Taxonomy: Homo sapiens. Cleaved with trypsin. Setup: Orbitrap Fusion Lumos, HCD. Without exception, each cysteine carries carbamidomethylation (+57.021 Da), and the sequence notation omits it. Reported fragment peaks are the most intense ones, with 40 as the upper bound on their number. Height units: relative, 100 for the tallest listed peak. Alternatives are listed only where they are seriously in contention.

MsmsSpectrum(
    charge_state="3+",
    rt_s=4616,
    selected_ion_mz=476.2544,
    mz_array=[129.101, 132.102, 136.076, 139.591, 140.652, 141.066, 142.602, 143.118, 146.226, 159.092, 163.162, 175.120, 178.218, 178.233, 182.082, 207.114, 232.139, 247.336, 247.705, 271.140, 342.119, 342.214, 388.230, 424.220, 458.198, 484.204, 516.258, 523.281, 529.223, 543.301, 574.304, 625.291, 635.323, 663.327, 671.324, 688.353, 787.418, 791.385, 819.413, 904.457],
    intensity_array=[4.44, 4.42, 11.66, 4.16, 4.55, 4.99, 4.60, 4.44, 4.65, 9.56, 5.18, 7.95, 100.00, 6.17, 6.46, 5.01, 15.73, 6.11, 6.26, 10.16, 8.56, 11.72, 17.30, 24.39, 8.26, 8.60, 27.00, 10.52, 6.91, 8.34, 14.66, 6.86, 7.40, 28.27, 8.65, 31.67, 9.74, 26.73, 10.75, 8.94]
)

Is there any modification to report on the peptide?
Yes. Present: a diglycine remnant of ubiquitin on K10.

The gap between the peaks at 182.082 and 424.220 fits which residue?
The two peaks differ by 242.138; this matches lysine (K) with a diglycine remnant of ubiquitin, residue mass 242.138.

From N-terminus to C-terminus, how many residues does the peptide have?
11 residues in total.

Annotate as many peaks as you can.
182.08: y1, 424.22: y2, 516.26: b4, 663.33: b5, 791.39: b7, 136.08: imm(Y)

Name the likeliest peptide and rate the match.
DRPFFAGLVK(gg)Y
Reliability: 0.99
Other possibilities: none in contention

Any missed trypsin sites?
Count: 0.

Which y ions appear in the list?
y1 and y2.

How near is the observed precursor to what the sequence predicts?
theoretical_mz=476.2541; error=+0.6 ppm.

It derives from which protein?
Nucleoside diphosphate kinase A (NME1, P15531), residues 57 to 67; number of other genes with the same peptide: 1.